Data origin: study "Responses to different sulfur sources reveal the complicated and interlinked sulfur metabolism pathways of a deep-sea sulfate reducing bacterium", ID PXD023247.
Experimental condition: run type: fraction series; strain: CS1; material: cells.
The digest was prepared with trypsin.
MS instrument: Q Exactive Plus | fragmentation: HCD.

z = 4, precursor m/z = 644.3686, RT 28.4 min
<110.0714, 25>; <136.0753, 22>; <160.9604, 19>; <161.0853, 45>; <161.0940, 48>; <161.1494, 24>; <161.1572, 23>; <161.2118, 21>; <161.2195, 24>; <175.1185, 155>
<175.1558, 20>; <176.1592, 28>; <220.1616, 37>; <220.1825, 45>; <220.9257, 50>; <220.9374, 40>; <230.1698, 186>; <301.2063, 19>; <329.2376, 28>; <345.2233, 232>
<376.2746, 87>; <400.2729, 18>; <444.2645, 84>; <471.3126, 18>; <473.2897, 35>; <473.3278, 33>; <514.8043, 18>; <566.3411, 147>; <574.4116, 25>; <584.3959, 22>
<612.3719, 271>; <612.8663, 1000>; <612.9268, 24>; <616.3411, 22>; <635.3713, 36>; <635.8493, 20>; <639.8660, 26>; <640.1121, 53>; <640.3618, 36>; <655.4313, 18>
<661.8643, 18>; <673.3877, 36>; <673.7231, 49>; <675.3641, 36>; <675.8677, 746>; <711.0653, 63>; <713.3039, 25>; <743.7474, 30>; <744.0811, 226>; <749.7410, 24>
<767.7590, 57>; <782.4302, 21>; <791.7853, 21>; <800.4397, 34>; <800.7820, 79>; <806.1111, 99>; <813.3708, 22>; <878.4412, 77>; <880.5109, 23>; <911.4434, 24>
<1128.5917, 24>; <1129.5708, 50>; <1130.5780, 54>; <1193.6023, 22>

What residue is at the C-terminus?
Arginine, i.e. R.

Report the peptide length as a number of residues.
It has 17 residues.

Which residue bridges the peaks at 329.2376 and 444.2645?
Observed 115.0269, residue mass 115.0269, matched to aspartate (D).

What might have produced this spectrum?
(tmt)-VDGVYDK(tmt)DPVK(tmt)NPDAVR
Chance of being right: 0.99

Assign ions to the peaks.
immonium Y (136.0753), y1+ (175.1185), cleaved tag (230.1698), b1+ (329.2376), y3+ (345.2233), b2+ (444.2645), a3+ (473.2897), y7++ (514.8043), y11+++ (566.3411), y9++ (612.8663), b11+++ (635.3713), parent-H2O++++ (639.8660), parent-NH3++++ (640.1121), parent-NH3++++ 13C (640.3618), y10-NH3++ (661.8643), b12+++ (673.3877), b12+++ 13C (673.7231), b8++ (675.8677), y15+++ (711.0653), b14+++ (744.0811), b15+++ (767.7590), b16+++ (800.7820), b6+ (878.4412), internal PVK(tmt)NPD (880.5109)